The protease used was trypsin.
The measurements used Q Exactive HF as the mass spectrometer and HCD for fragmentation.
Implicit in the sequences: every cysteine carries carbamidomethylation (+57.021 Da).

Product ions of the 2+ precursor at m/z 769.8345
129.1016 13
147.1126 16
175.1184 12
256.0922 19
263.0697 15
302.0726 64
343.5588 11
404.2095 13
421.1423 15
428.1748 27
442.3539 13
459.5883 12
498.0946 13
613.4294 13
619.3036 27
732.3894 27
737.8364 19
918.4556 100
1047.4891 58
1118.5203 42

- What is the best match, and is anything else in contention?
  GTDM(ox)AEGELSQQEK
How sure: 99%
Not ruled out: none close

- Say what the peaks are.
  y1-H2O 129.10, y1 147.11, b3-H2O 256.09, int. DM(ox) 263.07, y3 404.21, b4 421.14, b5-CH4SO 428.17, y5 619.30, y6 732.39, p-CH4SO²⁺ 737.84, y8 918.46, y9 1047.49, y10 1118.52

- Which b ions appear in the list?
  b4.

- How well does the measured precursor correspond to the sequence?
  The theoretical value, m/z 769.8356, yields a relative error of -1.4 ppm.

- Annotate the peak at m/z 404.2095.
  The annotation at m/z 404.2095 is y3, which stands for the last 3 residues (QEK), charge 1+.